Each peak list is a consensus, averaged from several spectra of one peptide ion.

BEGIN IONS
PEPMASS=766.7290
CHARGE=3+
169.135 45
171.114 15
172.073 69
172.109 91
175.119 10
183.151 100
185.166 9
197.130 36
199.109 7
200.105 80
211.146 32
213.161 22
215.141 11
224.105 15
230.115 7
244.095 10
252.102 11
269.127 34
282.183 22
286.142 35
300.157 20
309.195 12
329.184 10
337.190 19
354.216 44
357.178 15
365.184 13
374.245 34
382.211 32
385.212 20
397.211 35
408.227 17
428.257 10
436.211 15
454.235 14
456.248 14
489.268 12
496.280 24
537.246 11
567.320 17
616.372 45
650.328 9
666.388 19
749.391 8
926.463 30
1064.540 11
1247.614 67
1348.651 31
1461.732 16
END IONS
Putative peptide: (+57.02)-GGPLADGIVITPSHNPPEDGGIK
Conf.: 0.90
Lower-ranked matches: none
Molecular formula: C100H160N28O34 | Theoretical neutral mass: 2297.1652 Da | Share of listed intensity explained: 43% | Order not fixed by the main ion series: G1-G2, A5-V9, P12-H14, N15-E18, G20-K23
Fragment assignments: 374.245: y4, 489.268: y5 +D, 926.463: y9, 1247.614: y12 +PSH, 1348.651: y13 +T, 1461.732: y14 +I, 172.073: b2 +(+57.02)-GG, 269.127: b3 +P, 382.211: b4 +L, 354.216: a4, 244.095: int ADG, 282.183: int PLA, 286.142: int DGI, 300.157: int LAD, 357.178: int LADG, 385.212: int DGIV, 397.211: int PLAD, 454.235: int PLADG, 567.320: int PLADGI

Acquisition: The sample comes from Escherichia coli. Fragmentation method: HCD.